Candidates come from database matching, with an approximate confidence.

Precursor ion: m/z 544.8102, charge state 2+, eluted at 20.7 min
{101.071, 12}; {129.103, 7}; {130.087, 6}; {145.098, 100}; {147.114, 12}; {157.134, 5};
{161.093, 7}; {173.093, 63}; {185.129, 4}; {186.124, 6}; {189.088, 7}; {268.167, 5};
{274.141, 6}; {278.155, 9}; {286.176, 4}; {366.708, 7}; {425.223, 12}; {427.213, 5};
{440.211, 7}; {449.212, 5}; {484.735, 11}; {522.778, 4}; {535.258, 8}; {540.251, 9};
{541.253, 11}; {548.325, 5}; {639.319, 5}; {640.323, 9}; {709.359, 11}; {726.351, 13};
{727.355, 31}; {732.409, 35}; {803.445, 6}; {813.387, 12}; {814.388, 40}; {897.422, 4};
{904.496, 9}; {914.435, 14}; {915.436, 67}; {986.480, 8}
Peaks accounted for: y4 = 548.325; y6 +PS = 732.409; y6^2+ = 366.708; y7 +A = 803.445; y8 +T = 904.496; b2 +LA = 185.129; b3 +T = 286.176; b3-18 = 268.167; a2 = 157.134
ID: LATAPSPYLR
How sure: 90%
Modifications: none; Formula: C50H81N13O14; Backbone bonds with an ion: 4 of 9; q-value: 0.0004; Source protein: Spermatogenesis-associated protein 20-like TRX domain-containing protein (DVU_0725, Q72E54); Position in protein: 16-25; Taxon: Nitratidesulfovibrio vulgaris; Precursor neutral mass: 1087.606 Da; Residues whose order the peaks leave open: L1-A2, P5-S6, P7-R10
Likely co-fragmented peptide: TATSSVDFMK, charge 2, m/z 543.76; its peaks: y1 = 147.114; b2 = 173.093; b3 = 274.141; y2 = 278.155; y3 = 425.223; y4 = 540.251; y5 = 639.319; y6 = 726.351; y7 = 813.387; y8 = 914.435

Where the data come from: Species in the dataset: Nitratidesulfovibrio vulgaris str. Hildenborough and Methanococcus maripaludis S2. Sample conditions: material: whole cells; medium: CCMA medium, anaerobic, 37 °C; time: stationary phase. The peptides result from digestion with trypsin. Instrument: Orbitrap Exploris 480, HCD.